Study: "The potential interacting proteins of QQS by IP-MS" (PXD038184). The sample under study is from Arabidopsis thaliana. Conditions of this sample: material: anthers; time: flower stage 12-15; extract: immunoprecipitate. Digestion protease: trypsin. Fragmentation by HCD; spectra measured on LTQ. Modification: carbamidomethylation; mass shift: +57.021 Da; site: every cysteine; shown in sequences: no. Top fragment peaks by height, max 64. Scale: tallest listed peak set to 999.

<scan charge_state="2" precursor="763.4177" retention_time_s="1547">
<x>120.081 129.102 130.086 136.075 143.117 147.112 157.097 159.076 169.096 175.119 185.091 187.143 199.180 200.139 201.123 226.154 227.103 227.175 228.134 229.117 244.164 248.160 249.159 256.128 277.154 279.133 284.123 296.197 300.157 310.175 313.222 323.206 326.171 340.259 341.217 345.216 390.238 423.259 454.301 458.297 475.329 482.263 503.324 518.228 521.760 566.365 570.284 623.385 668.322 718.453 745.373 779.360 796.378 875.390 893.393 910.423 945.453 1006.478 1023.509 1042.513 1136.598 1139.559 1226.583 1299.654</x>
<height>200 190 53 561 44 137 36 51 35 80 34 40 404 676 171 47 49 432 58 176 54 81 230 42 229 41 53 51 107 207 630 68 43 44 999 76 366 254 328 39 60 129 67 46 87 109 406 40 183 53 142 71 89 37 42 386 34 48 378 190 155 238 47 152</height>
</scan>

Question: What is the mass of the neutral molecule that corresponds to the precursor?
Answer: 1524.821 Da, found by subtracting 1.00728 from the m/z and multiplying the difference by 2.

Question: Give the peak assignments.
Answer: 147.112 is y1, 248.160 is y2, 482.263 is y4, 668.322 is y6, 796.378 is y7, 910.423 is y8, 1023.509 is y9, 1136.598 is y10, 1299.654 is y11, 227.175 is b2, 390.238 is b3, 503.324 is b4, 129.102 is y1-H2O, 130.086 is y1-NH3, 779.360 is y7-NH3, 893.393 is y8-NH3, 1006.478 is y9-NH3, 199.180 is a2, 475.329 is a4, 341.217 is LLN internal, 120.081 is immonium F, 136.075 is immonium Y

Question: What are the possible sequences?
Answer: LLYLLNQGESFTK - secure, 99%

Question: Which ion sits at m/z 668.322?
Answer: The peak at m/z 668.322 is the ion y6, which here means the last 6 residues (GESFTK), charge 1+.

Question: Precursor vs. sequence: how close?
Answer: The m/z calculates to 763.4167, so the error is +1.3 ppm.

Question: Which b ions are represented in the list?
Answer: b2, b3 and b4.